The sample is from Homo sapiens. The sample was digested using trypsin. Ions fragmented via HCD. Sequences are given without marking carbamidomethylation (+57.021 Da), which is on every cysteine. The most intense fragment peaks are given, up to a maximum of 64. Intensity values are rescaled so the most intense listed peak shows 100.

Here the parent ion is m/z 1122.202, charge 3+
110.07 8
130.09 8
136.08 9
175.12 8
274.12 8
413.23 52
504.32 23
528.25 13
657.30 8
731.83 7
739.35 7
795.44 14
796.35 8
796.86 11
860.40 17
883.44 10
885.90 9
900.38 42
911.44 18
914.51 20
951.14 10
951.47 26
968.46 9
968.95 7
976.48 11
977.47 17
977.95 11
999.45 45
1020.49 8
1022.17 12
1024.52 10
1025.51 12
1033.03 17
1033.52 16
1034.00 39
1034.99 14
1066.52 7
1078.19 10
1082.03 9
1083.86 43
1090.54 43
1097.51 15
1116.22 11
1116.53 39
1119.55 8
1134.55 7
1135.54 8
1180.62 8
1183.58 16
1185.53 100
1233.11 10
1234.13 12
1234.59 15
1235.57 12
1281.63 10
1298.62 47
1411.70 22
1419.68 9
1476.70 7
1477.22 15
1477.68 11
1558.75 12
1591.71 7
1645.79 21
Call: DWPDARGIWHNNEKSFLIWVNEEDHTR
Certainty: 99%
Matched intensity: 69%; Protein match: Creatine kinase U-type, mitochondrial (CKMT1A, P12532); Position in protein: 243-269
Ions assigned:
y9: 1185.53
y3: 413.23
y10: 1298.62
y8: 999.45
b18++: 1090.54
y26+++: 1083.86
y7: 900.38
b17++: 1034.00
parent-NH3+++: 1116.53
y11: 1411.70
y13: 1645.79
b8: 911.44
b14++: 860.40
b16++: 977.47
b19++: 1183.58
b9: 1097.51
b10: 1234.59
y4: 528.25
y12: 1558.75
parent-H2O+++: 1116.22
b13++ iso1: 796.86
b21-NH3++: 1281.63
b20++: 1233.11
a8: 883.44
b18-NH3++: 1082.03
b16-H2O++: 968.46
a2: 274.12
b13++: 796.35
H immonium: 110.07
y1: 175.12
y5: 657.30
b24++: 1476.70
b13: 1591.71
y18++: 1134.55
b16-NH3++: 968.95
b12++: 731.83